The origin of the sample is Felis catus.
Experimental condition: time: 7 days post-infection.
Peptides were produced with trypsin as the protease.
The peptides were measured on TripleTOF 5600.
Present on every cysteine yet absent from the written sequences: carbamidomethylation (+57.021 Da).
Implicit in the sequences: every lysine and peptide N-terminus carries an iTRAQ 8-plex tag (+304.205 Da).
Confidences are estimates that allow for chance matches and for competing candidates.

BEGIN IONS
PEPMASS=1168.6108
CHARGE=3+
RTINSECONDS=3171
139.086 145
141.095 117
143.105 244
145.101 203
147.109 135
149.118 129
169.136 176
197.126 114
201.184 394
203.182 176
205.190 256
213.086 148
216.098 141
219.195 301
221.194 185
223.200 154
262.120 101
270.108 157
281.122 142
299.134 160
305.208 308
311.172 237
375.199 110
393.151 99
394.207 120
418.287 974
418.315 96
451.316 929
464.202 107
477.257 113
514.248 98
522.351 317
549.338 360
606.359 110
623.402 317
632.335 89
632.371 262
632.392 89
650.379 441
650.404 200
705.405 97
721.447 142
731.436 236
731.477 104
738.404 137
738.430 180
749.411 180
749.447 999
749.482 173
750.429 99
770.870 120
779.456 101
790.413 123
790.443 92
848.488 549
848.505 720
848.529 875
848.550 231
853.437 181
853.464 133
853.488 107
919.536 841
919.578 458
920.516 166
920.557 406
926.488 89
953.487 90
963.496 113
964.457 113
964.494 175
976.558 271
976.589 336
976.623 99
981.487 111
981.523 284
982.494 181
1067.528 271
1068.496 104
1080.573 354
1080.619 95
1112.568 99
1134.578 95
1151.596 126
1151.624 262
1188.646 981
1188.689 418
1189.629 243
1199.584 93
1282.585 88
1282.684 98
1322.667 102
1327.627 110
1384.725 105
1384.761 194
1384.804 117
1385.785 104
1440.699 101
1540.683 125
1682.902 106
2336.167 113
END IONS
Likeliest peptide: LMTVVAGPDPVNTTFLNFMAVQDDTAK (0.99)
Molecular formula: C142[13C]14H251N37[15N]2O47S2; Theoretical neutral mass: 3502.8301 Da; Matched intensity: 38%; Backbone bonds with an ion: 16 of 26; Protein: 1-phosphatidylinositol 4,5-bisphosphate phosphodiesterase (PLCB3, A0ABI8ANY7); Organism: Felis catus; Measured neutral mass: 3502.811 Da; Order taken from the database: L1-M2, A6-G7, P8-D9, P10-V11, N12-F18
Peak annotations: 451.316 y1, 522.351 y2, 623.402 y3, 738.430 y4, 853.464 y5, 981.523 y6, 1080.573 y7, 1151.624 y8, 1282.684 y9, 549.338 b2, 650.379 b3, 749.447 b4, 848.529 b5, 976.589 b7, 1188.646 b9, 1384.761 b11, 963.496 y6-H2O, 964.494 y6-NH3, 1134.578 y8-NH3, 632.371 b3-H2O, 731.436 b4-H2O, 1682.902 b14-H2O, 2336.167 b19-NH3, 270.108 int(GPD), 311.172 int(PVN)